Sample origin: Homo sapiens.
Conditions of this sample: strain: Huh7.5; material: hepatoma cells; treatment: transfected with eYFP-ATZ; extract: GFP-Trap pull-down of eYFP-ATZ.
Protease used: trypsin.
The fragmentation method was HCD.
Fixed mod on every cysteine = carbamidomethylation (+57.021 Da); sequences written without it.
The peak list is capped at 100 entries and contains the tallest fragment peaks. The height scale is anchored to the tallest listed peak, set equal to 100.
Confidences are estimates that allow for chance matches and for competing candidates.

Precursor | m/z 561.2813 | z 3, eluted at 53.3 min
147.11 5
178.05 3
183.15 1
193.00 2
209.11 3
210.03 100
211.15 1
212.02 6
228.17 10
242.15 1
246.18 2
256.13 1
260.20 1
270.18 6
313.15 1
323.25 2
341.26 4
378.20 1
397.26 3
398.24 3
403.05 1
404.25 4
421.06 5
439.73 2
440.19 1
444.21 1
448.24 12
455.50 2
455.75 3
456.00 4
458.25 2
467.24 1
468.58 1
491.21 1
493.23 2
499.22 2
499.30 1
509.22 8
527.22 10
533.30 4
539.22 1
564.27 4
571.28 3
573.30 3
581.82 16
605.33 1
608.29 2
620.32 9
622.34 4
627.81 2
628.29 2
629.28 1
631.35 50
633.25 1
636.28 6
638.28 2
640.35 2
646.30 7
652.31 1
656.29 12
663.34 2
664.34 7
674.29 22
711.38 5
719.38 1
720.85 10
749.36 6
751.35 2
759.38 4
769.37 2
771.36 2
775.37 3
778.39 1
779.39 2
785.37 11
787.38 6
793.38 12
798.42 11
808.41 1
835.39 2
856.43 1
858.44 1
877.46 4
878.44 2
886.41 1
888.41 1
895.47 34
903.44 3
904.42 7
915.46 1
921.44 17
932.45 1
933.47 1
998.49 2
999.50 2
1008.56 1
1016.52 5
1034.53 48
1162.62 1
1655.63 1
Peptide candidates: {"HASSGSFLPSANEHLK": 0.99}
Chemical formula: C73H112N22O24
Theoretical neutral mass: 1680.8220 Da
Share of listed intensity explained: 28%
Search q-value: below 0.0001
Taxon: Homo sapiens
Neutral mass: 1680.822 Da
Order not fixed by the main ion series: H1-A2, S3-G5, N12-E13
Peak annotations:
147.11  y_1
260.20  y_2
397.26  y_3
640.35  y_5
711.38  y_6
798.42  y_7
895.47  y_8
448.24  y_8^2+
1008.56  y_9
209.11  b_2
440.19  b_5
527.22  b_6
674.29  b_7
787.38  b_8
622.34  y_5-H2O
877.46  y_8-H2O
878.44  y_8-NH3
509.22  b_6-H2O
656.29  b_7-H2O
769.37  b_8-H2O
646.30  a_7
759.38  a_8
256.13  internal PSA
499.22  internal PSANE
636.28  internal PSANEH